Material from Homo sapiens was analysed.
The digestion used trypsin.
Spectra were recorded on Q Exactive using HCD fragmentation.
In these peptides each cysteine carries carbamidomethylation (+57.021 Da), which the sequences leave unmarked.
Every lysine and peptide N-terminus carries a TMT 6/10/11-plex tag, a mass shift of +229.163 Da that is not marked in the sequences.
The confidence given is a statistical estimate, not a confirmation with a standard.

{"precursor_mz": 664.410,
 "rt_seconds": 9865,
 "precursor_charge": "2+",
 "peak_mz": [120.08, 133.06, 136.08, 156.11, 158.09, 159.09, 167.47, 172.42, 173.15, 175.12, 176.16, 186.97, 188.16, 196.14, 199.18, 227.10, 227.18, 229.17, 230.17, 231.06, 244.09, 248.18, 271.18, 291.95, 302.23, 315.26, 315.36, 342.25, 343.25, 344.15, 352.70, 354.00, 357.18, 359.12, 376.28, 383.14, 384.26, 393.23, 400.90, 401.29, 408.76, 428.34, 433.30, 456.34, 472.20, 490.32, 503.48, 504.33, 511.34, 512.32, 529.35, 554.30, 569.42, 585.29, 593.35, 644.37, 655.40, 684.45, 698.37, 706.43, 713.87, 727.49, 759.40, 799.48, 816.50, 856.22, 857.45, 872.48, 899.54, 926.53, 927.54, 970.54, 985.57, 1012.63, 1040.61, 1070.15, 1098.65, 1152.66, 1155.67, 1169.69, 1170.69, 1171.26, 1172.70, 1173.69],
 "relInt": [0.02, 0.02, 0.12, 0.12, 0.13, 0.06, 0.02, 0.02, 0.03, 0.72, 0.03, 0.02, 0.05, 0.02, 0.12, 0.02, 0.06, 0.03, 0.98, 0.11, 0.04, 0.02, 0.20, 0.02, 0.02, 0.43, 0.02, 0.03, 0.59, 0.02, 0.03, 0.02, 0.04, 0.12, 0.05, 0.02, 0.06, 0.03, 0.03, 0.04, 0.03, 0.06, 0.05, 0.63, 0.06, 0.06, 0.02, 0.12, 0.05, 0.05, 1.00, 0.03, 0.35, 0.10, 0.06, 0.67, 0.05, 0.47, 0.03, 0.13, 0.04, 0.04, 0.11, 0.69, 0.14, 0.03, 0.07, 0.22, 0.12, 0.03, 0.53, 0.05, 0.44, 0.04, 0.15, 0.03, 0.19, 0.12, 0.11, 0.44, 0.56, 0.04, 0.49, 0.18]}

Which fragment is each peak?
529.35	y4+
230.17	intact tag
175.12	y1+
799.48	b5+
644.37	y5+
456.34	b2+
343.25	b1+
927.54	b6+
684.45	b4+
985.57	y8+
315.26	a1+
569.42	b3+
872.48	y7+
271.18	y2-NH3+
1040.61	b7+
158.09	y1-NH3+
899.54	a6+
199.18	internal-LI-CO
359.12	internal-DDQ
759.40	y6+
231.06	internal-DD
472.20	internal-IDDQ
227.18	internal-LI
384.26	y3-NH3+
428.34	a2+
511.34	y4-H2O+
512.32	y4-NH3+
655.40	precursor-H2O++
1012.63	a7+
244.09	internal-DQ
357.18	internal-DQL
401.29	y3+
344.15	internal-IDD

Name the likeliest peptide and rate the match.
#1 LLIDDQLLR [99%]

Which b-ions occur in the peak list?
b1, b2, b3, b4, b5, b6 and b7.

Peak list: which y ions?
y1, y3, y4, y5, y6, y7 and y8.

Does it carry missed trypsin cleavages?
Zero missed sites.